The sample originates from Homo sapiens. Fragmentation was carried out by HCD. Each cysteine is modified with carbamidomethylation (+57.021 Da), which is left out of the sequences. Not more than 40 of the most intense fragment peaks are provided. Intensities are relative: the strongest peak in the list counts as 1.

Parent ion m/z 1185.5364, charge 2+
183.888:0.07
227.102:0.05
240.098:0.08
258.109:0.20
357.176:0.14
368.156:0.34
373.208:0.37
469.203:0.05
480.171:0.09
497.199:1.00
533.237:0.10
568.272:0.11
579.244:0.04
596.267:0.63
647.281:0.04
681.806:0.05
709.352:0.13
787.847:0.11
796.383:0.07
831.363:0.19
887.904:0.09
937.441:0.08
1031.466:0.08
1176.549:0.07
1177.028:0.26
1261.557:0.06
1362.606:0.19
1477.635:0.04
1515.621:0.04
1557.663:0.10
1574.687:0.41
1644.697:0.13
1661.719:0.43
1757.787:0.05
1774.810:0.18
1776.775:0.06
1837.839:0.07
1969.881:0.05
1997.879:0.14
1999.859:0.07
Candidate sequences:
- (pyro)-QQQEVISPDTTERNNNCPEK | near certain
Modified residues: cyclisation to pyroglutamate on the N-terminus | Elemental formula: C95H152N30O39S | Cleavages seen: 13 of 19 | From protein: Collagen alpha-2(VI) chain (COL6A2, P12110) | Organism: Homo sapiens | Precursor neutral mass: 2369.058 Da | Stretches of unproven order: Q1-Q2, T11-E12, R13-N15, P18-K20
Fragment ions: {"int(PE)": 227.102, "b2": 240.098, "int(QE)": 258.109, "int(QEV)": 357.176, "b3": 368.156, "y3": 373.208, "a4": 469.203, "b4-NH3": 480.171, "b4": 497.199, "y4": 533.237, "a5": 568.272, "b5-NH3": 579.244, "b5": 596.267, "y5": 647.281, "y11(2+)": 681.806, "b6": 709.352, "y13(2+)": 787.847, "b7": 796.383, "y14(2+)": 831.363, "y15(2+)": 887.904, "y16(2+)": 937.441, "y8": 1031.466, "precursor-NH3(2+)": 1177.028, "y10": 1261.557, "y11": 1362.606, "y12": 1477.635, "y13-NH3": 1557.663, "y13": 1574.687, "y14-NH3": 1644.697, "y14": 1661.719, "y15-NH3": 1757.787, "y15": 1774.810, "b16": 1837.839}